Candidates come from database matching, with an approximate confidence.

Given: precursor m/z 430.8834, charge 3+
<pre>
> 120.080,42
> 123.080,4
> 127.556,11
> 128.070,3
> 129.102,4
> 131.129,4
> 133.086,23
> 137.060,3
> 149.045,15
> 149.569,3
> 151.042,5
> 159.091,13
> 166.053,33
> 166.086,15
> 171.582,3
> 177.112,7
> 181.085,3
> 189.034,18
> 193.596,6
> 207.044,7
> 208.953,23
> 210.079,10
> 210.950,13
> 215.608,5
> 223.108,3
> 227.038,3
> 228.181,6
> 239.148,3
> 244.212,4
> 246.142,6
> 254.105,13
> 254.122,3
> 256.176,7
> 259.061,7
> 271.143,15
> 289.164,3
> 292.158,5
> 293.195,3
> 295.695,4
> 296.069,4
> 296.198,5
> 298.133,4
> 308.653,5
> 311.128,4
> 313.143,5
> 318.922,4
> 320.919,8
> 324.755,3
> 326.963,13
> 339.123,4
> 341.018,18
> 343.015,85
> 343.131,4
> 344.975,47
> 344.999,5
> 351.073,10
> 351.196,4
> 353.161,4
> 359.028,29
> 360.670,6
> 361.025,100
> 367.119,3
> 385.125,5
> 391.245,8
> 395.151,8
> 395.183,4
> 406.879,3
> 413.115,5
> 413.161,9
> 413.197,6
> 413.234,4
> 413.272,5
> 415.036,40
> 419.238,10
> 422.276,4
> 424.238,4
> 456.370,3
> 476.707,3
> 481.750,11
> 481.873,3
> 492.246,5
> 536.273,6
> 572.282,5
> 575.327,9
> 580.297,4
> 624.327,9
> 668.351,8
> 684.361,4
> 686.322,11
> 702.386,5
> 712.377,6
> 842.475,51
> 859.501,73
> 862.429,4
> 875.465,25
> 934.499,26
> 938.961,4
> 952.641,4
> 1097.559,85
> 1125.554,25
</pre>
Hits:
- RVYWNRSYF (90%)
PTMs: none
Chemical formula: C62H83N17O14
Calculated mass: 1289.6305 Da
Precursor error: -1.7 ppm
Explained intensity: 22%
Backbone bonds with an ion: 7 of 8
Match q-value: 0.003
Neutral mass: 1289.628 Da
Residues the ladder does not order: R1-V2
Matched peaks:
a8	1097.559
b2-NH3²⁺	120.080
b8	1125.554
b6	875.465
y1	166.086
Imm-W	159.091
y5	686.322
b7²⁺	481.750
b3	419.238
a3	391.245
b2	256.176
a2	228.181
y4	572.282
b2-NH3	239.148

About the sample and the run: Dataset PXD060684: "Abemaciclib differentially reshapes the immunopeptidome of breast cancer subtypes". The material is from Homo sapiens. The sample: strain: CAMA-1; material: cell line; health: breast adenocarcinoma (HR+); treatment: abemaciclib. Digestion: none; peptides measured without protease treatment. The instrument in this experiment was LTQ FT.